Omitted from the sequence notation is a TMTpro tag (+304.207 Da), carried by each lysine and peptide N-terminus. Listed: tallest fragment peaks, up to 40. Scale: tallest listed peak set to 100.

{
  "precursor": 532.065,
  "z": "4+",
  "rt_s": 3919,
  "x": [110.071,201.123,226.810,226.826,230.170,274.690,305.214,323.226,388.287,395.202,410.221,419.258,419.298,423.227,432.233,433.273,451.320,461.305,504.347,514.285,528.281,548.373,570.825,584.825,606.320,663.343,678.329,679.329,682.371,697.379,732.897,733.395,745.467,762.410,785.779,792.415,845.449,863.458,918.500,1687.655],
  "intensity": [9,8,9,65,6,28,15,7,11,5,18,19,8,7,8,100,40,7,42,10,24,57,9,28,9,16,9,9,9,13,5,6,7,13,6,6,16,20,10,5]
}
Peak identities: y1 +K at 451.320, y2 +P at 548.373, y2(2+) at 274.690, b3 +YDV at 682.371, b4(2+) +H at 410.221, b5 +V at 918.500, b6(2+) +H at 528.281, b7(2+) +L at 584.825, b10(2+) +PAG at 697.379, b11(2+) +A at 732.897, immonium H at 110.071, cleaved tag at 305.214, b11(2+)+i at 733.395
Peptide call: YDVHVHLPAGAIPK [firm]
Calculated monoisotopic mass: 2124.2341 Da | Matched intensity: 37% | Cleavages seen: 9 of 13 | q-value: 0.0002 | Protein match: Lon protease 2 (lon2, Q6MGP8) | Protein positions: 667-680 | Neutral mass: 2124.231 Da | Order not shown by the fragments: Y1-V3, P8-G10

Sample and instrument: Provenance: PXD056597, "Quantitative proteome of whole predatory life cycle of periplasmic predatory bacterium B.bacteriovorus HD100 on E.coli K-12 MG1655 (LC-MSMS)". In terms of species, the sample is from Bdellovibrio bacteriovorus HD100. Experimental condition: strain: HD100 and K-12 MG1655; material: cell pellet; genotype: wild type; medium: Ca/HEPES buffer. The proteins underwent trypsin digestion. Source instrument: Orbitrap Fusion Lumos.